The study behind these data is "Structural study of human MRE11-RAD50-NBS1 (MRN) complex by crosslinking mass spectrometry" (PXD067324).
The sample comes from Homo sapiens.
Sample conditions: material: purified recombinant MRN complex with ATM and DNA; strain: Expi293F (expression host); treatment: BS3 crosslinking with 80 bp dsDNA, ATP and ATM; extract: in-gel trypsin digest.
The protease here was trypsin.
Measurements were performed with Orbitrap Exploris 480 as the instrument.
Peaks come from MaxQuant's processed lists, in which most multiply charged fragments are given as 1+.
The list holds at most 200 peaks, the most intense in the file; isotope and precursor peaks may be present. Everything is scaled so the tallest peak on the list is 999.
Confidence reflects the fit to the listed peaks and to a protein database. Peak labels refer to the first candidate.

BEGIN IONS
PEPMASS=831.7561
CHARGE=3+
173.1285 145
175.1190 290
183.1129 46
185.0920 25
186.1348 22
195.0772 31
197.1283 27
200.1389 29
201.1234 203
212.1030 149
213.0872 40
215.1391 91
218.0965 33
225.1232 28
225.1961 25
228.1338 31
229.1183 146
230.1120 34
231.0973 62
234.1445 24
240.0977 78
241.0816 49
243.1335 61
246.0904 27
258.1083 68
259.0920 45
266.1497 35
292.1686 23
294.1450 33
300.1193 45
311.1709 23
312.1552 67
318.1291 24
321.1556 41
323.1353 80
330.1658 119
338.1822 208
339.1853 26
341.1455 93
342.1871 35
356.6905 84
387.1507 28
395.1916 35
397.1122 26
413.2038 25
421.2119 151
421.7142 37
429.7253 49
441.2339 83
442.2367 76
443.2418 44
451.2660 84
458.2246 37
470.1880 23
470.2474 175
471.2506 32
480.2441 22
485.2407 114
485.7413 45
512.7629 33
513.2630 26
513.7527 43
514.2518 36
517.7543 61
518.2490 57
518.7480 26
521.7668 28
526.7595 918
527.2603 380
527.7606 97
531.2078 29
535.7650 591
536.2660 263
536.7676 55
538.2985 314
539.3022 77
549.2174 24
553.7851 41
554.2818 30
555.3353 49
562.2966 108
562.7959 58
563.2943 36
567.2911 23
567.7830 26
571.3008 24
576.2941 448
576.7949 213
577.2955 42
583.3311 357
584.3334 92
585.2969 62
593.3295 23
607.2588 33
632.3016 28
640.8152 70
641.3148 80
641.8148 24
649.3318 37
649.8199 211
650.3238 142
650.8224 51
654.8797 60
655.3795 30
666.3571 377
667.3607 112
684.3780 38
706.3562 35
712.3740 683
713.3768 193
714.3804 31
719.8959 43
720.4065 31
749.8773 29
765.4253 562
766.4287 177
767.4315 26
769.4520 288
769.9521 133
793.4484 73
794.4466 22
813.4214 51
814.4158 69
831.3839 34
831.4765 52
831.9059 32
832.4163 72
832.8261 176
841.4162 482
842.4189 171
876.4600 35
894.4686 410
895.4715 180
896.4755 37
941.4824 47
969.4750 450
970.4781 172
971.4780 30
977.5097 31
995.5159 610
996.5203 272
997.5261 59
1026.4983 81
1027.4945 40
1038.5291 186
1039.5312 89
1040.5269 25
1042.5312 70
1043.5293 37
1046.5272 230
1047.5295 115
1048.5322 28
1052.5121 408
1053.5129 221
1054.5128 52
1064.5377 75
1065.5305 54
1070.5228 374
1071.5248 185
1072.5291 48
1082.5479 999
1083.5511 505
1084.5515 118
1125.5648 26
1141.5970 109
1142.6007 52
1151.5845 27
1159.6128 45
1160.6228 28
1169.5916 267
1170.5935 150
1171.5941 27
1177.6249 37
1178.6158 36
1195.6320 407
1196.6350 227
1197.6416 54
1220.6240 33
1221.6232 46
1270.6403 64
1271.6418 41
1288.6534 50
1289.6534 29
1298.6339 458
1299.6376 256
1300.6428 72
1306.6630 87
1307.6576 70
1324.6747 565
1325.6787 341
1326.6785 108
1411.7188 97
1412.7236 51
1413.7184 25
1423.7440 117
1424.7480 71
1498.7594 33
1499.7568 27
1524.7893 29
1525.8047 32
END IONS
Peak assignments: 175.12: y1 | 338.18: y2 | 451.27: y3 | 538.30: y4 | 666.36: y5 | 765.43: y6 | 894.47: y7 | 995.52: y8 | 1082.55: y9 | 1195.63: y10 | 1324.67: y11 | 1423.74: y12 | 1524.79: y13 | 342.19: b2 | 470.25: b3 | 583.33: b4 | 292.17: b4^2 | 712.37: b5 | 356.69: b5^2 | 841.42: b6 | 421.21: b6^2 | 969.48: b7 | 485.24: b7^2 | 1070.52: b8 | 535.77: b8^2 | 1169.59: b9 | 585.30: b9^2 | 1298.63: b10 | 649.82: b10^2 | 1411.72: b11 | 706.36: b11^2 | 1498.76: b12 | 749.88: b12^2 | 321.16: y2-17 | 649.33: y5-17 | 876.46: y7-18 | 977.51: y8-18 | 1064.54: y9-18 | 1177.62: y10-18 | 1306.66: y11-18 | 1052.51: b8-18 | 526.76: b8-18^2 | 1151.58: b9-18 | 576.29: b9-18^2 | 640.82: b10-18^2 | 186.13: a1 | 555.34: a4 | 684.38: a5 | 813.42: a6 | 941.48: a7 | 1042.53: a8 | 1141.60: a9 | 1270.64: a10 | 173.13: int(TV-28) | 183.11: int(TV-18) | 200.14: int(VQ-28) | 201.12: int(TV) | 212.10: int(QT-18) | 213.09: int(TE-18) | 215.14: int(LE-28) | 225.12: int(LE-18) | 228.13: int(VQ) | 229.12: int(VE) | 230.11: int(QT) | 231.10: int(TE) | 240.10: int(EQ-18) | 241.08: int(EE-18) | 243.13: int(LE) | 258.11: int(EQ) | 259.09: int(EE) | 300.12: int(STE-18) | 312.16: int(TVE-18) | 318.13: int(STE) | 330.17: int(TVE) | 387.15: int(EEQ) | 458.22: int(EQTV) | 339.19: y2 13C | 421.71: b6^2 13C | 471.25: b3 13C | 485.74: b7^2 13C | 527.26: b8-18^2 13C | 527.76: b8-18^2 13C2 | 536.27: b8^2 13C | 536.77: b8^2 13C2 | 539.30: y4 13C | 576.79: b9-18^2 13C | 577.30: b9-18^2 13C2 | 584.33: b4 13C | 641.31: b10-18^2 13C | 641.81: b10-18^2 13C2 | 650.32: b10^2 13C | 650.82: b10^2 13C2 | 667.36: y5 13C | 713.38: b5 13C | 714.38: b5 13C2 | 766.43: y6 13C | 767.43: y6 13C2 | 842.42: b6 13C | 895.47: y7 13C | 896.48: y7 13C2 | 970.48: b7 13C | 971.48: b7 13C2 | 996.52: y8 13C | 997.53: y8 13C2 | 1043.53: a8 13C | 1053.51: b8-18 13C | 1054.51: b8-18 13C2 | 1071.52: b8 13C | 1072.53: b8 13C2 | 1083.55: y9 13C | 1084.55: y9 13C2 | 1142.60: a9 13C | 1170.59: b9 13C | 1171.59: b9 13C2 | 1196.64: y10 13C | 1197.64: y10 13C2 | 1271.64: a10 13C | 1299.64: b10 13C | 1300.64: b10 13C2 | 1307.66: y11-18 13C | 1325.68: y11 13C | 1326.68: y11 13C2 | 1412.72: b11 13C | 1413.72: b11 13C2 | 1424.75: y12 13C | 1499.76: b12 13C | 1525.80: y13 13C
Top hit: [+57.0215]-RQQLEEQTVELSTEVQSLYR (prob. 70%)